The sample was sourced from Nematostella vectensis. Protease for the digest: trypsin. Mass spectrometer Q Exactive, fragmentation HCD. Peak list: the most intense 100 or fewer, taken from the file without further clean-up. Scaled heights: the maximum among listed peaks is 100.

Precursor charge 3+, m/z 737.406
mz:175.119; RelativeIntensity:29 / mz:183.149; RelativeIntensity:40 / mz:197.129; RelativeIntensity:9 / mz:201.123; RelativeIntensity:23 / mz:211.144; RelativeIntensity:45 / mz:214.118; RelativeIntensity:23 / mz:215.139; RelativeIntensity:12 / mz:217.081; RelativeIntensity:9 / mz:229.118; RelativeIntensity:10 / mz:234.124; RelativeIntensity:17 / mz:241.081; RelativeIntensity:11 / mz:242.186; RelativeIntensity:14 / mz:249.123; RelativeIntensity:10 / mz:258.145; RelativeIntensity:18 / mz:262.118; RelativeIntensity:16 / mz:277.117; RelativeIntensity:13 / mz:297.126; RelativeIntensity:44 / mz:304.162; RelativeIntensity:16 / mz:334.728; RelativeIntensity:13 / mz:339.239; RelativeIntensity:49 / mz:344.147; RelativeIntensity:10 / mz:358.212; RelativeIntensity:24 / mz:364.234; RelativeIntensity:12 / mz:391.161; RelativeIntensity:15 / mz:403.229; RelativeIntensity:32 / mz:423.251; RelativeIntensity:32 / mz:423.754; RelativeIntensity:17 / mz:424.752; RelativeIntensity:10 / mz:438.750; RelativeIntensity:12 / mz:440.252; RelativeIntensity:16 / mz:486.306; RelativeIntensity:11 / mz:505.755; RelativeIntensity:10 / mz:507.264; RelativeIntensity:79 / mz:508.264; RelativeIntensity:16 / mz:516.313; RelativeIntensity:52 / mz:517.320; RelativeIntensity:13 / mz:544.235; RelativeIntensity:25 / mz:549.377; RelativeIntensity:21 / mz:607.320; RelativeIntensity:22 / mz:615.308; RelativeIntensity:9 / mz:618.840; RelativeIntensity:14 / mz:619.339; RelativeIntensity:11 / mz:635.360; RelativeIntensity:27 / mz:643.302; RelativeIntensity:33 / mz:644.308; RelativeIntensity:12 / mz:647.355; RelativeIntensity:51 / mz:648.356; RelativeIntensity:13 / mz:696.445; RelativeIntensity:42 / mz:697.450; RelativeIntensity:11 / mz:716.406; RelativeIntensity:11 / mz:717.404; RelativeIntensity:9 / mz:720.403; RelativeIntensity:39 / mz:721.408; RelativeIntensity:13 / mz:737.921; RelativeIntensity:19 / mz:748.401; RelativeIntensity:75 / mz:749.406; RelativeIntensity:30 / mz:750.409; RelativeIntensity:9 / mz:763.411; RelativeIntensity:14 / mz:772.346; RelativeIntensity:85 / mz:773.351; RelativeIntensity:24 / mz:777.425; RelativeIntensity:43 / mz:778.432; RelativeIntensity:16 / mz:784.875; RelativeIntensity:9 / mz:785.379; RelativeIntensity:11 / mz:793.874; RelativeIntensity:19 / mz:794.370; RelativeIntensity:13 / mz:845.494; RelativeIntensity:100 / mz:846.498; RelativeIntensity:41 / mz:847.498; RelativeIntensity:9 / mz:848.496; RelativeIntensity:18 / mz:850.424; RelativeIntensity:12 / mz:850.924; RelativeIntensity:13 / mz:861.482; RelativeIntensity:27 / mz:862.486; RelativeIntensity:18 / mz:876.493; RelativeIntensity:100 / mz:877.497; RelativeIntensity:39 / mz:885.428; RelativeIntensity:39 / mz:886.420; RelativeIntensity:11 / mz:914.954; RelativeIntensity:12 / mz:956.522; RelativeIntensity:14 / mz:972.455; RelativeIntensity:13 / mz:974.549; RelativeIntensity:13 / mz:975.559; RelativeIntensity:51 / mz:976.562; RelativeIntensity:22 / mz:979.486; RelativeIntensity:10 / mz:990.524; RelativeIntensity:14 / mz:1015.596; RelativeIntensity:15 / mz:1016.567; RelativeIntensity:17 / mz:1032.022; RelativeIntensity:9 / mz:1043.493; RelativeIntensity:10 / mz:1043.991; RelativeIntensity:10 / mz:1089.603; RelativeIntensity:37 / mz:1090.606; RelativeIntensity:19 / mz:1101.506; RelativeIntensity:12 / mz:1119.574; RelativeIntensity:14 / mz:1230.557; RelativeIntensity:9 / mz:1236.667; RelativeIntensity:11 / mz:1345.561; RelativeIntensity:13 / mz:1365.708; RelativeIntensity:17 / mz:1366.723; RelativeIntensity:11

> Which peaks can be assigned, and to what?
845.494 y7, 876.493 b8, 507.264 y4, 975.559 b9, 339.239 internal-PLK, 297.126 y2, 777.425 b7, 696.445 internal-PLKPLF, 846.498 y7 iso1, 877.497 b8 iso1, 720.403 b6, 1089.603 b10, 423.251 y7++, 635.360 y5, 358.212 internal-PLF, 607.320 b5, 976.562 b9 iso1, 549.377 internal-PLKPL, 1090.606 b10 iso1, 848.496 a8, 1365.708 b12, 423.754 y7++ iso1, 778.432 b7 iso1, 304.162 b5++, 508.264 y4 iso1, 391.161 internal-NFE, 618.840 b11++, 956.522 y8-H2O, 721.408 b6 iso1, 364.234 b3, 438.750 b8++, 486.306 internal-KPLF, 1236.667 b11, 697.450 internal-PLKPLF iso1, 619.339 b11++ iso1, 847.498 y7 iso2

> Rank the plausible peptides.
#1 LLHDQIGVVNFEPLKPLFM: 99%

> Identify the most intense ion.
That peak, m/z 845.494, is y7: the last 7 residues (PLKPLFM), charge 1+.

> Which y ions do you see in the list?
y2, y4, y5 and y7.

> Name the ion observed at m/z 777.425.
The peak at m/z 777.425 is assigned to b7, which represents the first 7 residues (LLHDQIG), charge 1+.

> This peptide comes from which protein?
Coatomer subunit alpha (NEMVEDRAFT_v1g187173, A7S9A4), residues 942 to 960.